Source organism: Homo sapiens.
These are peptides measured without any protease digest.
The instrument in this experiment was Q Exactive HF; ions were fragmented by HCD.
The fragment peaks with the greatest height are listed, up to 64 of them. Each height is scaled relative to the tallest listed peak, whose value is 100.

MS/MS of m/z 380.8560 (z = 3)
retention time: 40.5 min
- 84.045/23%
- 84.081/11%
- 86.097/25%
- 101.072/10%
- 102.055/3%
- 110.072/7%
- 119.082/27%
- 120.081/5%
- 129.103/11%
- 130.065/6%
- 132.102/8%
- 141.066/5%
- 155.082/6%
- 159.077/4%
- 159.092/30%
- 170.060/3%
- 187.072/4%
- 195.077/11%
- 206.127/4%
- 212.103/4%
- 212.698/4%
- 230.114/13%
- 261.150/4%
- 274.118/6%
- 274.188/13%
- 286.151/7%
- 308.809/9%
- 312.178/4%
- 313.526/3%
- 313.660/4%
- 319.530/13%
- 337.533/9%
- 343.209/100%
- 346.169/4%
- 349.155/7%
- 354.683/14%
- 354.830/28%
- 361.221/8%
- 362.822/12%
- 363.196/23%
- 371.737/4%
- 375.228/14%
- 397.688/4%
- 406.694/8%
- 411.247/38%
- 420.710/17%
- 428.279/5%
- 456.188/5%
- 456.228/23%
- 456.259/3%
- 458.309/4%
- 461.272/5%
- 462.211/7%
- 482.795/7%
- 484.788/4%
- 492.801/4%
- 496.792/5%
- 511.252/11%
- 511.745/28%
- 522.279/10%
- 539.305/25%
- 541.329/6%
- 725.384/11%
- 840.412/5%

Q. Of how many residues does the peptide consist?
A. It contains 9 residues.

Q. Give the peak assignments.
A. y2 = 274.188, y3 = 411.247, y3(2+) = 206.127, y4 = 539.305, y5 = 725.384, y5(2+) = 363.196, y6 = 840.412, y6(2+) = 420.710, y7(2+) = 456.228, b2 = 230.114, y4-17 = 522.279, y5-17(2+) = 354.683, y8-18(2+) = 511.252, y8-17(2+) = 511.745, b2-18 = 212.103, Imm-Q-17 = 84.045, Imm-Q = 101.072, Imm-H = 110.072, Imm-W = 159.092

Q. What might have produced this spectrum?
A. TQADWQHRV, probability 99%

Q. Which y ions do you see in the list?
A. y2, y3, y4, y5, y6 and y7.